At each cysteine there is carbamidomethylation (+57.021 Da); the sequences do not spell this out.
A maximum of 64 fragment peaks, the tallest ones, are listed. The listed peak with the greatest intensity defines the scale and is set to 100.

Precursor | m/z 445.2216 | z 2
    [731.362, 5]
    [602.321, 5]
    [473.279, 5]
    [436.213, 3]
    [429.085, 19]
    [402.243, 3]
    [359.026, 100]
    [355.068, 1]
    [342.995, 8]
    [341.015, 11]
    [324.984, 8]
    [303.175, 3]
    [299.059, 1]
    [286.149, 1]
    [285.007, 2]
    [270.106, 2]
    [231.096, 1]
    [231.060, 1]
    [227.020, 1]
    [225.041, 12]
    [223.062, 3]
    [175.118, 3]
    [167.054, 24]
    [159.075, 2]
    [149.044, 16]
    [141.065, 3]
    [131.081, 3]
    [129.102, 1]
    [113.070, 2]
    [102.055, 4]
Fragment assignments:
175.118	y_1 +R
303.175	y_2 +Q
402.243	y_3 +V
473.279	y_4 +A
602.321	y_5 +E
731.362	y_6 +E
159.075	b_2 +GT
286.149	y_2-17
141.065	b_2-18
270.106	b_3-18
131.081	a_2
436.213	parent-18^2
102.055	immonium E
Possible identities:
1) GTEEAVQR (confidence 90%)
Modifications: none; Formula: C35H60N12O15; Mass error: -1.6 ppm; Explained intensity: 16%; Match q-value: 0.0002; Protein: T-complex protein 1 subunit theta (bma-cct-8, A0A0J9Y538); Residues: 23-30; Protein's organism: Brugia malayi; Precursor neutral mass: 888.429 Da; Residues the ladder does not order: G1-T2

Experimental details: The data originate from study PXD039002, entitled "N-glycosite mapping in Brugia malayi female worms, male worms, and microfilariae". Material from Brugia malayi was analysed. Sample details: material: whole worms; time: adult male; treatment: PNGase F deglycosylation in 18O water; extract: total tryptic peptides (no enrichment). The sample was digested using trypsin. The measurements were made on Q Exactive.